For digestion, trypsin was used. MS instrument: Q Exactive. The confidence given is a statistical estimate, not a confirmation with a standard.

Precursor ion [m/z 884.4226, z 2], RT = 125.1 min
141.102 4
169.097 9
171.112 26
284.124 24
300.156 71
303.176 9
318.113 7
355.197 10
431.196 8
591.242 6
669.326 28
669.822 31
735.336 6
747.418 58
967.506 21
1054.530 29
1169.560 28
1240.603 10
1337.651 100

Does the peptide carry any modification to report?
None to report.

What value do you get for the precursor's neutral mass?
1766.831 Da, found by subtracting 1.00728 from the m/z and multiplying the difference by 2.

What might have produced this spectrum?
LGEMPADSGYPAYLGAR
Chance of being right: 0.99

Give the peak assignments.
141.10 is internal-PA-CO | 169.10 is internal-PA | 171.11 is b2 | 284.12 is internal-PAD | 300.16 is b3 | 303.18 is y3 | 318.11 is internal-GEM | 431.20 is b4 | 591.24 is internal-PADSGY | 669.33 is y13 2+ | 669.82 is y13 2+ M+1 | 747.42 is y7 | 967.51 is y9 | 1054.53 is y10 | 1169.56 is y11 | 1240.60 is y12 | 1337.65 is y13